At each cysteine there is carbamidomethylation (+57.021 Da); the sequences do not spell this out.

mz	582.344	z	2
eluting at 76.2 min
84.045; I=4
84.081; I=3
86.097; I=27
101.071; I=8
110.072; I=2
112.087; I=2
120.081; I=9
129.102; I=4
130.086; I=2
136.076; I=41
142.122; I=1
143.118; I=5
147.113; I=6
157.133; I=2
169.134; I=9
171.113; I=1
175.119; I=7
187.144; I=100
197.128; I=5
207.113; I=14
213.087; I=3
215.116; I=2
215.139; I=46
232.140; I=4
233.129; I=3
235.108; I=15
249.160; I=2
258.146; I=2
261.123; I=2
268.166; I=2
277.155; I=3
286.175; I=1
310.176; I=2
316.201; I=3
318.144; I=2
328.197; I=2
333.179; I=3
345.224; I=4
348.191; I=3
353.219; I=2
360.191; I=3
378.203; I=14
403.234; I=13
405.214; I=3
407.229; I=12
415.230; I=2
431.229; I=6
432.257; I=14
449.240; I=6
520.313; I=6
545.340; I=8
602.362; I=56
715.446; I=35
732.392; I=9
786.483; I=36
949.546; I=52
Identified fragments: 175.119 -> y1+, 232.140 -> y2+, 345.224 -> y3+, 432.257 -> y4+, 545.340 -> y5+, 602.362 -> y6+, 715.446 -> y7+, 786.483 -> y8+, 949.546 -> y9+, 215.139 -> b2+, 378.203 -> b3+, 449.240 -> b4+, 215.116 -> y2-NH3+, 328.197 -> y3-NH3+, 415.230 -> y4-NH3+, 197.128 -> b2-H2O+, 360.191 -> b3-H2O+, 431.229 -> b4-H2O+, 187.144 -> a2+, 143.118 -> int. LG-CO, 171.113 -> int. LG, 207.113 -> int. YA-CO, 235.108 -> int. YA, 249.160 -> int. LY-CO, 258.146 -> int. GLS, 277.155 -> int. LY, 348.191 -> int. LYA, 405.214 -> int. YALG, 86.097 -> immonium L/I, 112.087 -> immonium R-NH3, 136.076 -> immonium Y
Putative peptide: TLYALGLSIGR
Confidence: 99%
PTMs: none; Share of listed intensity explained: 82%; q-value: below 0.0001; Protein: Peptidyl-prolyl cis-trans isomerase (MXAN_7110, Q1CWK0); Residues: 46-56; Observed mass: 1162.673 Da; Order taken from the database: T1-L2

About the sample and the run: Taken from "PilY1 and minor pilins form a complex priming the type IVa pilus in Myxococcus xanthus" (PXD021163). Taxon: Myxococcus xanthus DK 1622. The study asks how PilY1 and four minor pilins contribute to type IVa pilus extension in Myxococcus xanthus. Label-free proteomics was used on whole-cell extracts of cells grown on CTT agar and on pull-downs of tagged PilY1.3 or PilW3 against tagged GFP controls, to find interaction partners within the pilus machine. Sample details: strain: DK1622 derivative. Peptides were generated by digestion with trypsin. Spectra from Q Exactive.